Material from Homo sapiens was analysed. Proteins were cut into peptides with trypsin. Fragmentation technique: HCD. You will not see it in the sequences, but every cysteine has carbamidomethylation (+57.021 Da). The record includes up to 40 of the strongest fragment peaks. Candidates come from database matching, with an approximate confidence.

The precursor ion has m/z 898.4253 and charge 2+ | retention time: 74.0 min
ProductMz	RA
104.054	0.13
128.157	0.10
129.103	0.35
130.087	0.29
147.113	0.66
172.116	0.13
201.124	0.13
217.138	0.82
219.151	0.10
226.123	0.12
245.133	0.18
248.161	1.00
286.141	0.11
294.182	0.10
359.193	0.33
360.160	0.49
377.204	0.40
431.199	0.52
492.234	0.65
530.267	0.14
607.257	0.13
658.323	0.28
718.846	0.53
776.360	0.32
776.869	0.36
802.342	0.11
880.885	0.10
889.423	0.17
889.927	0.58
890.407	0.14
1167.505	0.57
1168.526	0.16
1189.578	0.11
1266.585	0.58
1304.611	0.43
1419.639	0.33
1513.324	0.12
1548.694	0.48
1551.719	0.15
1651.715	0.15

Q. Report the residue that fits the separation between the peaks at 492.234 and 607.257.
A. That is a gap of 115.023, so it matches aspartate (D) (residue mass 115.027).

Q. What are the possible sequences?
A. MIDAVVTSRSEDDETK (very strong)

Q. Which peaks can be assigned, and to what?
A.
y1 147.113
y2 248.161
y3 377.204
y4 492.234
y5 607.257
y10 1167.505
y11 1266.585
y13 2+ 718.846
y14 1551.719
y14 2+ 776.360
b2 245.133
b3 360.160
b4 431.199
b5 530.267
b11 1189.578
b12 1304.611
b13 1419.639
b14 1548.694
y1-H2O 129.103
y1-NH3 130.087
y3-H2O 359.193
a2 217.138
parent-H2O 2+ 889.423
int. VT 201.124
int. DAV 286.141
imm. M 104.054

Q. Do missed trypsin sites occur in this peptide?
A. The missed-cleavage count is 1, with no cut after R9.

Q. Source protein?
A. Protein PAT1 homolog 1 (PATL1, Q86TB9), residues 496 to 511.

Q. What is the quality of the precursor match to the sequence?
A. Theoretical m/z = 898.4226, thus error = +3.1 ppm.